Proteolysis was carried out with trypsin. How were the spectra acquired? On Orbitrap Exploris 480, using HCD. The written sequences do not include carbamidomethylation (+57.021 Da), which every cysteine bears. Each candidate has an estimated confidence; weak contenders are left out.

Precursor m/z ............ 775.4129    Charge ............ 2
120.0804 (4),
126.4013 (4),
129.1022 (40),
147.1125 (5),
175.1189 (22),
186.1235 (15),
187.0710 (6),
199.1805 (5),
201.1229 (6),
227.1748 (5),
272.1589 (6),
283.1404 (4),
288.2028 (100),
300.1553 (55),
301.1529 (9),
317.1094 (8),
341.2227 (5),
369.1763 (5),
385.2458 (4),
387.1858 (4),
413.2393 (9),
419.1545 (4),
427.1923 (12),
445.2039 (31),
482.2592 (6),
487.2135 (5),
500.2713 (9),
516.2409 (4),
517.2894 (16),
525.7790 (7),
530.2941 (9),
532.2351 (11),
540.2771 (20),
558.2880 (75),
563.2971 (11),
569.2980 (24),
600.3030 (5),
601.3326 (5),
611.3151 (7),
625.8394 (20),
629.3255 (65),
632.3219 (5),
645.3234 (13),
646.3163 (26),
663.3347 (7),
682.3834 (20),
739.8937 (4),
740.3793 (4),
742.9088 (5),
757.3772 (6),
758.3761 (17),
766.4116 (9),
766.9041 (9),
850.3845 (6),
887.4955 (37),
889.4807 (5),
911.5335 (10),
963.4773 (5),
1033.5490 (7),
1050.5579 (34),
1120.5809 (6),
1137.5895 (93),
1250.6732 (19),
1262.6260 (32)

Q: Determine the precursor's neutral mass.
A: In daltons, 1548.811, from (m/z − 1.00728) × 2.

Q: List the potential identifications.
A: ADIISYIKENDIR - firm

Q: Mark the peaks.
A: 175.1189 = y1 | 187.0710 = b2 | 199.1805 = internal II-CO | 201.1229 = internal IS | 227.1748 = internal II | 272.1589 = a3 | 288.2028 = y2 | 300.1553 = b3 | 385.2458 = a4 | 413.2393 = b4 | 482.2592 = b5-H2O | 487.2135 = internal KEND | 500.2713 = b5 | 525.7790 = y8++ | 569.2980 = y9++ | 625.8394 = y10++ | 645.3234 = b6-H2O | 646.3163 = y5 | 663.3347 = b6 | 682.3834 = y11++ | 739.8937 = y12++ | 757.3772 = y6-NH3 | 766.4116 = prec-H2O++ | 766.9041 = prec-NH3++ | 887.4955 = y7 | 1033.5490 = b9 | 1050.5579 = y8 | 1137.5895 = y9 | 1250.6732 = y10 | 1262.6260 = b11

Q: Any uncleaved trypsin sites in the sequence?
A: missed=1; after K8.

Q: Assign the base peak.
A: What appears at m/z 288.2028 is y2, namely the last 2 residues (IR), charge 1+.

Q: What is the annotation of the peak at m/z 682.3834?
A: m/z 682.3834 is y11++: the last 11 residues (IISYIKENDIR), charge 2+.

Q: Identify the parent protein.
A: Glutamine synthetase (DWX27_13175, A0A412P7W7, Bacteroides intestinalis), residues 26 to 38; the same sequence is also encoded elsewhere (other genes: 4).